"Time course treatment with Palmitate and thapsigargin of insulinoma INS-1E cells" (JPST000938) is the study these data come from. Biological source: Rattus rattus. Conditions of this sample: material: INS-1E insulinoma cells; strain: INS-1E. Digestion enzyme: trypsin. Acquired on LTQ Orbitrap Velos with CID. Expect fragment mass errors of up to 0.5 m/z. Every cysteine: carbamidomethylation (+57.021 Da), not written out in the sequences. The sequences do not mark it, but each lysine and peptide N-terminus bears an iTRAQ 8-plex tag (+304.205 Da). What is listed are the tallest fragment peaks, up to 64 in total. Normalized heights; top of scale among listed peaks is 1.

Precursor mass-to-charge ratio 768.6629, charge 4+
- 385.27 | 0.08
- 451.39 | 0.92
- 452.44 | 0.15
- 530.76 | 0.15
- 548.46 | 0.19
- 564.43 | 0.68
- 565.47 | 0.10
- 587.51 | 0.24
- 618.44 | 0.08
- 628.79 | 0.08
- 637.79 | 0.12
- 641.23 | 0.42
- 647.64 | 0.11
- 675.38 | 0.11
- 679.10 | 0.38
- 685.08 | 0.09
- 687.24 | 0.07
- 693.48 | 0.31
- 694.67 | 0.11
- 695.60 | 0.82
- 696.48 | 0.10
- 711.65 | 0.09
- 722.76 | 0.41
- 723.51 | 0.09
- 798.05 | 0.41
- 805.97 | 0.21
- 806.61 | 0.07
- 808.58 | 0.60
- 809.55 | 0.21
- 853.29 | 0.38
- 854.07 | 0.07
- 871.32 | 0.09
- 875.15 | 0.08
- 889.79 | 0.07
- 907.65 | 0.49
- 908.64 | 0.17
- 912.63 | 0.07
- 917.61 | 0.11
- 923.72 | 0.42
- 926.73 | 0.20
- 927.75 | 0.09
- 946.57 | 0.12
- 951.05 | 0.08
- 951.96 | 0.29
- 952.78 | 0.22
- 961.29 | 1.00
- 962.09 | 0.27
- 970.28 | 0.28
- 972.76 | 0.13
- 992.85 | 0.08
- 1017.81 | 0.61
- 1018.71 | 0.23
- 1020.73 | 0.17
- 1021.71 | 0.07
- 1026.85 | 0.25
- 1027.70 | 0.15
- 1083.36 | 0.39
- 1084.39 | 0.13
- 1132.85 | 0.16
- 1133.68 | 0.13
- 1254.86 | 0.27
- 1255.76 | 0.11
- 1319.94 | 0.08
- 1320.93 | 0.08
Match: HM[Oxidation]EEVNLTDFPAFSIIVDELK (99%)
Molecular formula: C125[13C]14H219N31[15N]2O42S
Precursor error: +2.6 ppm
Explained intensity: 54%
Assigned peaks:
451.39 y1
452.44 y1 isotope
530.76 b6^2
564.43 y2
565.47 y2 isotope
587.51 b7^2
637.79 b8^2
693.48 y3
694.67 y3 isotope
695.60 b9^2
808.58 y4
809.55 y4 isotope
853.29 b12^2
907.65 y5
908.64 y5 isotope
917.61 b13-H2O^2
926.73 b13^2
946.57 b5
970.28 b14^2
1017.81 b15-H2O^2
1020.73 y6
1021.71 y6 isotope
1026.85 b15^2
1083.36 b16^2
1132.85 b17^2
1254.86 b19^2